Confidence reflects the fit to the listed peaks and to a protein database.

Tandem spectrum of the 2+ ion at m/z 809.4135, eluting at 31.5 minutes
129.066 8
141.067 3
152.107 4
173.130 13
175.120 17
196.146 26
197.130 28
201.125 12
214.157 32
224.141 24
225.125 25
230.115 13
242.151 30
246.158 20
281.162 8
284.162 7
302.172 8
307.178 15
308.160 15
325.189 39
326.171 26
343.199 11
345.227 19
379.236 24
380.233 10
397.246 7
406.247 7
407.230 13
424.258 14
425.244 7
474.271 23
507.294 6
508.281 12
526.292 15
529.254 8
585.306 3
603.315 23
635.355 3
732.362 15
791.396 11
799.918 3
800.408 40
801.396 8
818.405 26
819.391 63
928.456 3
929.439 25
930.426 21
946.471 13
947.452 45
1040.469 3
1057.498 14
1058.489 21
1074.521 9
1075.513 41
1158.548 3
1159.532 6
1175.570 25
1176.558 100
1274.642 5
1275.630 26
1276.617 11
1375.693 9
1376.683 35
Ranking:
  QLTVTQQSQ(deam)EEVAR - 98%
Modifications: deamidation on Q9 | Precursor error: +7.3 ppm | Explained intensity: 73% | Bonds covered: 12 of 13 | Neutral mass: 1616.812 Da | Order not fixed by the main ion series: Q1-L2
Peaks accounted for:
175.120	y1
246.158	y2
345.227	y3
474.271	y4
603.315	y5
732.362	y6
819.391	y7
947.452	y8
1075.513	y9
1176.558	y10
1275.630	y11
1376.683	y12
242.151	b2
343.199	b3
585.306	y5-H2O
929.439	y8-H2O
930.426	y8-NH3
1057.498	y9-H2O
1058.489	y9-NH3
529.254	y9-H2O^2
1158.548	y10-H2O
1159.532	y10-NH3
224.141	b2-H2O
225.125	b2-NH3
325.189	b3-H2O
326.171	b3-NH3
424.258	b4-H2O
425.244	b4-NH3
526.292	b5-NH3
214.157	a2
800.408	precursor-H2O^2
173.130	int(TV-CO)
201.125	int(TV)
230.115	int(TQ)
284.162	int(TVT-H2O)
302.172	int(TVT)

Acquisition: Origin (species): Homo sapiens. Enzyme used for proteolysis: trypsin. Dissociation method: HCD.